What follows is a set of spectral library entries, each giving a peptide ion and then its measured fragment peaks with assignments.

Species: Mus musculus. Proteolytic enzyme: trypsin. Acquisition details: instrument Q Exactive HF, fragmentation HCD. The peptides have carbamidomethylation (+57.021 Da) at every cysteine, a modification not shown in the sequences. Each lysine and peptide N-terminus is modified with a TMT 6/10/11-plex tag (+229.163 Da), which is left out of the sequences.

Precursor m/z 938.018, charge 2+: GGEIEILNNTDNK
125.3685 4
125.6250 3
138.7345 3
143.0615 3
152.0740 4
157.8360 3
173.7033 4
176.1598 13
180.8860 4
182.6312 3
188.1598 6
193.3152 4
213.3585 76
213.3652 10
229.0931 4
230.1704 100 whole tag
230.1762 8
243.1344 4
246.0849 4
248.1810 15
287.1918 6 b1
296.9262 4
301.4275 33
344.2137 5 b2
360.9140 4
376.2754 17 y1
396.8341 4
445.2613 19 a3
473.2552 46 b3
490.3188 41 y2
513.2517 3
559.3486 4
586.3395 7 b4
588.9164 4
605.3491 4 y3
640.1177 4
659.3137 4
659.9894 4
687.3859 5 a5
688.2217 4
706.3945 4 y4
715.3817 48 b5
750.9135 5
804.3991 4
808.9490 4
828.4656 14 b6
829.4705 17
941.5501 7 b7
958.5786 4
1047.5562 5 y7
1170.6385 4
1322.3529 4
1360.2866 4
1393.3043 5
1495.7490 4
1910.0908 4
P(correct): 99%

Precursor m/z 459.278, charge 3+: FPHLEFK
120.0812 7 immonium F
133.0860 5
136.3486 3
139.4977 3
141.1071 3
150.3891 4
154.2344 3
159.6310 3
166.8422 3
173.1498 6
182.1708 3
193.0519 3
202.4261 3
207.1245 6
215.1390 6
217.9662 4
226.5461 3
230.1703 50 whole tag
230.1762 6
230.9888 4
293.7248 4
301.4246 53
303.9016 3
306.1791 6 b3^2
321.0637 5
322.0662 30
323.0587 4
328.4093 3
349.2436 16 a1
364.8314 6
376.2747 24 y1
377.2381 100 b1
399.7910 5
399.8546 4
401.0110 3
439.8434 17
451.5666 4
474.2908 24 b2
477.8232 5
495.8338 6
523.3441 32 y2
583.3544 8 a3
611.3499 23 b3
634.3754 4 y3-H2O
652.3865 20 y3
725.8076 4
725.8470 12
725.8773 4
765.4705 4 y4
912.3265 4
1028.4554 4
1312.5737 4
P(correct): 99%